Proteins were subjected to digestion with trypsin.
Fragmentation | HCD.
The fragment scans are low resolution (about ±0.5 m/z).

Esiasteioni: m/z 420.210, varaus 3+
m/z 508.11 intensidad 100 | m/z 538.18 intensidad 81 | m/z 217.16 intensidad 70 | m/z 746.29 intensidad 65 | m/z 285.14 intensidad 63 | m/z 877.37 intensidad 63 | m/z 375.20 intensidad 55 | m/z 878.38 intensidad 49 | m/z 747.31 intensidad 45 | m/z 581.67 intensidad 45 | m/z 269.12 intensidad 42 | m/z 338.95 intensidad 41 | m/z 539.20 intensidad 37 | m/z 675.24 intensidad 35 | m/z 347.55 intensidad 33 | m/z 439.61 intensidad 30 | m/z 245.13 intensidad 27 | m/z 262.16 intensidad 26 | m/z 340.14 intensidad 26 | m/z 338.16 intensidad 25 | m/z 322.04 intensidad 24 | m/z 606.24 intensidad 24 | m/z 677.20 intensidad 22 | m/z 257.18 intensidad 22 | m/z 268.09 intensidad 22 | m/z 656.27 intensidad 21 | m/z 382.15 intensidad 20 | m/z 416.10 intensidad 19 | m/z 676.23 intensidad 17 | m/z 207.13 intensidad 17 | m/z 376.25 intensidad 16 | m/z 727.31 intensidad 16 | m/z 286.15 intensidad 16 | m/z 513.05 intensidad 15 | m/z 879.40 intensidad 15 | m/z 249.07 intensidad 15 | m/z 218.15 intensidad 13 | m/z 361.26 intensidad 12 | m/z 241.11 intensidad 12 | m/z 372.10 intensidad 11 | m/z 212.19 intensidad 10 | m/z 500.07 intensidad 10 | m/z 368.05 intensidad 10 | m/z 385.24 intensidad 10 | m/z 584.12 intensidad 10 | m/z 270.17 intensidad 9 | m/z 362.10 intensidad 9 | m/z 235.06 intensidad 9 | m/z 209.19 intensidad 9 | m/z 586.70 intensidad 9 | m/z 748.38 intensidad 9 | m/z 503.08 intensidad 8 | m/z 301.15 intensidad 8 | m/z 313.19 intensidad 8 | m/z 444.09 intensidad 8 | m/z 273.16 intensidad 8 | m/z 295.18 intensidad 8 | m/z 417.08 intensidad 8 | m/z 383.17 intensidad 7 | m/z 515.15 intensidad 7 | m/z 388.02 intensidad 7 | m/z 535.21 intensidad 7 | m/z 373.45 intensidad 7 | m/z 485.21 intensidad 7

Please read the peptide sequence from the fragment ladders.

A neutral mass of 1257.608 Da follows from the precursor at m/z 420.210 with charge 3+.

The y-ion series, read from the C-terminus, with a start of 19.018 (water plus a proton):
y2 262.16: +243.14 = a gap that may be D + K/Q, or E + N, or G + W, or R + S (this step gives no order)
y3 375.20: +113.04 = L/I
y4 538.18: +162.98 = Y
y5 675.24: +137.06 = H
y6 746.29: +71.05 = A
y7 877.37: +131.08 = M
From: last y ion; to: whole peptide (MH+); difference: 381.25 = a gap (residues unknown)

The b series goes from the N-terminus, and its starting value is a proton (1.007):
b2 245.13: +244.12 = a gap that may be D + E, or F + P, or L/I + M, or M(+15.99) + P (this step gives no order)
b3 382.15: +137.02 = H
b4 513.05: +130.90 = M
b5 584.12: +71.07 = A

Sequence with mass gaps: {244.12}HMAHYL{243.14}. Any L could be I.

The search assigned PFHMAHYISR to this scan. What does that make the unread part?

244.12: PF, 244.121 by calculation
243.14: SR, 243.133 by calculation
The peptide's calculated mass is 1257.608 Da.

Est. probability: 0.99
Peak assignments:
- y2, 262.16
- y3, 375.20
- y4, 538.18
- y5, 675.24
- y5 2+, 338.16
- y6, 746.29
- y6 2+, 373.45
- y7, 877.37
- y8 2+, 508.11
- y8 3+, 338.95
- y9 2+, 581.67
- y9 3+, 388.02
- b2, 245.13
- b3, 382.15
- b4, 513.05
- b4 2+, 257.18
- b5, 584.12
- b6 2+, 361.26
- a2, 217.16
- a4, 485.21
- y3 13C, 376.25
- y4 13C, 539.20
- y5 13C, 676.23